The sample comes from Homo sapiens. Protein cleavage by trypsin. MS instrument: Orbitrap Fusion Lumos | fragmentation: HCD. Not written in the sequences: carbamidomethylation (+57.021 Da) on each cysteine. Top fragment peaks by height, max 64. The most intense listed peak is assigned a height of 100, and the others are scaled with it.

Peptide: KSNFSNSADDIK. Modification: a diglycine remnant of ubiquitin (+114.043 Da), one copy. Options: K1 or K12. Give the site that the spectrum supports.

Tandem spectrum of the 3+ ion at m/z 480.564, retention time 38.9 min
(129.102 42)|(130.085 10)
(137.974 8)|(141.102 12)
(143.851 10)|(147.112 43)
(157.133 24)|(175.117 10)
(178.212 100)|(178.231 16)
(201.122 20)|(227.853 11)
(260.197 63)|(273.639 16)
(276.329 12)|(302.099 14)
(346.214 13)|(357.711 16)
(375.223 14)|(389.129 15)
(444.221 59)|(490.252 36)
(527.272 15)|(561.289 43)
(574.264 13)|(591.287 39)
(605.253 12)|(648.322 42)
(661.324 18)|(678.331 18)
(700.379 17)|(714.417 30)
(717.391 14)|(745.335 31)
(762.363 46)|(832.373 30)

The location is K1: K[GG]SNFSNSADDIK. On the basis of y1 at 147.112, y2 at 260.197 and b3 at 444.221, the site that fits is K1, not K12.

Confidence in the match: near certain
Matched peaks: y1-H2O 129.102 | y1-NH3 130.085 | y1 147.112 | y2 260.197 | internal-ADD 302.099 | y3 375.223 | internal-SADD 389.129 | b3 444.221 | y4 490.252 | y5 561.289 | b4-NH3 574.264 | b4 591.287 | y6 648.322 | y7-NH3 745.335 | y7 762.363 | y8-NH3 832.373